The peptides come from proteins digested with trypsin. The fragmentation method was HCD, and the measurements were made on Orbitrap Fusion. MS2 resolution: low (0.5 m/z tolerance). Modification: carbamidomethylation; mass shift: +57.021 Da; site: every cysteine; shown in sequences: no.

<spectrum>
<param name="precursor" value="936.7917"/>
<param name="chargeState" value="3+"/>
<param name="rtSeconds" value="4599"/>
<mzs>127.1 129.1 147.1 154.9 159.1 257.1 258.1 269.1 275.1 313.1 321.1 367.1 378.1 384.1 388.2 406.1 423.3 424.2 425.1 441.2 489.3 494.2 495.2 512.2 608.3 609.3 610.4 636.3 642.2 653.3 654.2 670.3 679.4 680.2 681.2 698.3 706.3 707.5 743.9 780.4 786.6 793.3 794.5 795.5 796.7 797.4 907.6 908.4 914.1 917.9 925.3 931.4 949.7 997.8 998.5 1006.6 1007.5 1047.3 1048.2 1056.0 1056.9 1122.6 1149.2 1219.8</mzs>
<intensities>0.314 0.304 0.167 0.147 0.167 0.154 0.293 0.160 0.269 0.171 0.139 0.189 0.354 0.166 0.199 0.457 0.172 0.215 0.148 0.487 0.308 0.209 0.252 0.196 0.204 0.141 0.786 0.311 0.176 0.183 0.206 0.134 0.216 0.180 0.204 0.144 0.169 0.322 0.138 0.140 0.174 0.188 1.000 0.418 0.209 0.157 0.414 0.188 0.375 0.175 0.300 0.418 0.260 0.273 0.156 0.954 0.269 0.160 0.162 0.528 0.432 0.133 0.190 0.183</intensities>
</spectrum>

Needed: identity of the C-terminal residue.
K, that is, lysine.

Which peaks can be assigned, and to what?
147.1: y1 +K, 275.1: y2 +Q, 388.2: y3 +L, 489.3: y4 +T, 636.3: y5 +F, 707.5: y6 +A, 794.5: y7 +S, 907.6: y8 +I, 1122.6: y10 +SQ, 1219.8: y11 +P, 793.3: y14(2+) +DYS, 914.1: y17(2+) +GGK, 949.7: y18(2+) +A, 1006.6: y19(2+) +N, 1056.0: y20(2+) +V, 1149.2: y21(2+) +W, 917.9: y26(3+), 269.1: b3 +GPN, 441.2: b5 +GD, 512.2: b6 +A, 698.3: b7 +W, 797.4: b8 +V, 129.1: y1-H2O, 424.2: b5-NH3, 494.2: b6-H2O, 495.2: b6-NH3, 681.2: b7-NH3, 780.4: b8-NH3, 786.6: b16-H2O(2+), 127.1: a2, 670.3: b14(2+) or a7, 159.1: imm W, 908.4: y8 M+1

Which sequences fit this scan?
GPNGDAWVNAGGKDYSPSQISAFTLQK
Reliability: almost certain
Close rivals: none in contention

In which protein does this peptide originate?
Chaperone protein DnaK (dnaK, A0A7Y7QSV5, Sphingomonas sanguinis), residues 96 to 122.

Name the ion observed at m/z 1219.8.
What appears at m/z 1219.8 is y11, namely the last 11 residues (PSQISAFTLQK), charge 1+.

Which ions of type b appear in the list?
b3, b5, b6, b7 and b8.

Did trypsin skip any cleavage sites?
1, after K13.